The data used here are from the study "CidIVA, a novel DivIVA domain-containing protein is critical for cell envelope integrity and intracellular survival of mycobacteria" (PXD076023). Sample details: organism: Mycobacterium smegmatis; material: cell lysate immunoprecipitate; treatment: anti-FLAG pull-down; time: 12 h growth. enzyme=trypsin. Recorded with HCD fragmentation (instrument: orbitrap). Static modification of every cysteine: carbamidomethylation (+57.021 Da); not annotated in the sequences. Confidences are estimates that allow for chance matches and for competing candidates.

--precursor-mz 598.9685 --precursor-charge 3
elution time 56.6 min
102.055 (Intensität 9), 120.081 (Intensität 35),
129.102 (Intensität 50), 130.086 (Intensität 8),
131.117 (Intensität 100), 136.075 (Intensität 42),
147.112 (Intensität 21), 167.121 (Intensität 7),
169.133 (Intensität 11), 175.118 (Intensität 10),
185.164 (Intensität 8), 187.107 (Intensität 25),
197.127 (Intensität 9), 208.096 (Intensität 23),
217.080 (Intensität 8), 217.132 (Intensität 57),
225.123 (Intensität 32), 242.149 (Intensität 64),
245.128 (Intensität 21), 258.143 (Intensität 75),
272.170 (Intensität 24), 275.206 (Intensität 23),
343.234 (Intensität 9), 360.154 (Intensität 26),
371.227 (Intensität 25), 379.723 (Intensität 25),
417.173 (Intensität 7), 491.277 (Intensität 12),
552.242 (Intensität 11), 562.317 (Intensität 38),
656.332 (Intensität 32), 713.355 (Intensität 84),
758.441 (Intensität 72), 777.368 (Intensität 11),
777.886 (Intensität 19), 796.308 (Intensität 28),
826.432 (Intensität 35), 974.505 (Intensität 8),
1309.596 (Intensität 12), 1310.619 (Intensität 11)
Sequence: LQPFDGYTDPVASEKK
Match probability: 0.90
Calculated mass: 1793.8836 Da | Share of listed intensity explained: 50% | Bond coverage: 7 of 15 | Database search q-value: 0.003 | Observed mass: 1793.884 Da
Fragment annotation: 258.143: internal VAS | 758.441: y7+ | 242.149: b2+ | 129.102: y1-H2O+ | 136.075: immonium Y | 562.317: y5+ | 120.081: immonium F | 225.123: b2-NH3+ | 360.154: internal PFD | 379.723: y7++ | 275.206: y2+ | 147.112: y1+ | 491.277: y4+ | 777.368: y14++ | 102.055: immonium E | 130.086: y1-NH3+ | 974.505: y9+ | 417.173: internal PFDG